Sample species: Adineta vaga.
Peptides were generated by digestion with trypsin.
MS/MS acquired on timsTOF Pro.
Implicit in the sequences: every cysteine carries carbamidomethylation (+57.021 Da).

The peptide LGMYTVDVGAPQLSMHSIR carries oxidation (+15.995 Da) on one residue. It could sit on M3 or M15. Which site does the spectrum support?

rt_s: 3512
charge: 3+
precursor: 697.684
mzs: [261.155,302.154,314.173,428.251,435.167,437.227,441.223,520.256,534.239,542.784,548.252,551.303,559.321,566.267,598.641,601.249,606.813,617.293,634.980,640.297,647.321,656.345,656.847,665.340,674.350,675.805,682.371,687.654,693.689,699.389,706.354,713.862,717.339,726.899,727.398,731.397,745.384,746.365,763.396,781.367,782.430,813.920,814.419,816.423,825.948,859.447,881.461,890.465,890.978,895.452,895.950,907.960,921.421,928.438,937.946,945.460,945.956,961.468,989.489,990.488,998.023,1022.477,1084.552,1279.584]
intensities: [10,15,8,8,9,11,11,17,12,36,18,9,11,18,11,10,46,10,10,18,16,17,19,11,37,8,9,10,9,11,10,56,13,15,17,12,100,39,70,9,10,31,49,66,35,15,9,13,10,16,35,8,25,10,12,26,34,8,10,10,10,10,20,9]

Site: M15. Peptide: LGMYTVDVGAPQLSM[Oxidation]HSIR. Placement on M15 fits y11++ at 606.813, y13++ at 713.862 and y14++ at 763.396; placement on M3 does not.

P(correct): 99%
Identified fragments:
302.15	b3+
314.17	internal VDV
542.78	y9++
548.25	b5-H2O+
566.27	b5+
606.81	y11++
647.32	b6-H2O+
656.35	y12++
656.85	y12++ isotope
665.34	b6+
682.37	y6-CH4SO+
713.86	y13++
731.40	y14-CH4SO++
746.37	y6+
763.40	y14++
813.92	y15++
814.42	y15++ isotope
859.45	y7+
895.45	y16++
989.49	y18++
1084.55	y9+